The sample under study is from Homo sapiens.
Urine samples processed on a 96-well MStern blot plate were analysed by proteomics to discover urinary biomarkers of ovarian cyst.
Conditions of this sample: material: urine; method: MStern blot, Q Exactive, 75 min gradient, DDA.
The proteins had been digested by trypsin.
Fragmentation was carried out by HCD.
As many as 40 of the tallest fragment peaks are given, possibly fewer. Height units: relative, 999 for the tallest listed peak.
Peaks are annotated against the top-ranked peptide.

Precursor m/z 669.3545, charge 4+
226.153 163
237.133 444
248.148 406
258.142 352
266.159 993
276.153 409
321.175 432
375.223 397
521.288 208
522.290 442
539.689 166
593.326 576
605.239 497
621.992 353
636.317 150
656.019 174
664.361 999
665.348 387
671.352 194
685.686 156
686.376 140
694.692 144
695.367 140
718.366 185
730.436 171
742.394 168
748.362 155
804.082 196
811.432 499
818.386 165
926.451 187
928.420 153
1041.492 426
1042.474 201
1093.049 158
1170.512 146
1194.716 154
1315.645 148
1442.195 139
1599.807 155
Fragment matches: {"276.15": "y2", "375.22": "y3", "522.29": "y4", "593.33": "y5", "664.36": "y6", "811.43": "y7", "926.45": "y8", "1041.49": "y9", "621.99": "b16+++", "694.69": "b18+++", "718.37": "b19+++", "258.14": "y2-H2O", "226.15": "KP internal"}
Proposed sequence: [Carbamyl]-HKPKATKEQLKAVMDDFAAFVEK
ID confidence: 80%
Neutral mass: 2673.389 Da